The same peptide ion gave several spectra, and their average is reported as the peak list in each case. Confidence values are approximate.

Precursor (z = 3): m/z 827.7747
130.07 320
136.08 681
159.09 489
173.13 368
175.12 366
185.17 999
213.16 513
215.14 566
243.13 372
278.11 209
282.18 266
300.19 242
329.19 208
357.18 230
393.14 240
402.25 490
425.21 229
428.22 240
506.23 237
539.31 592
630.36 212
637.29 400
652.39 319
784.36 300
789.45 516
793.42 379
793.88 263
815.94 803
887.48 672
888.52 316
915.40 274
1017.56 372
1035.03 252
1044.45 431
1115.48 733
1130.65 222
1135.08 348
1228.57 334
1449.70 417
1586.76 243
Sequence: VLSLAAVQLHGNEDQLYIDNLR, probability 90%
Molecular formula: C109H177N31O35
Calculated mass: 2480.3023 Da
Share of listed intensity explained: 39%
Backbone bonds with an ion: 9 of 21
Residues whose order the peaks leave open: V1-L2, A5-L9, G11-L16, I18-D19, N20-L21
Fragment ions:
* 175.12 = y1 +R
* 402.25 = y3 +NL
* 630.36 = y5 +ID
* 793.42 = y6 +Y
* 1449.70 = y12
* 1586.76 = y13 +H
* 793.88 = y13^2
* 1035.03 = y18^2
* 1135.08 = y20^2 +SL
* 213.16 = b2 +VL
* 300.19 = b3 +S
* 282.18 = b3-H2O
* 185.17 = a2
* 357.18 = internal-DQL
* 506.23 = internal-YIDN
* 136.08 = immonium Y

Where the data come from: The sample originates from Escherichia coli. Which fragmentation method? HCD.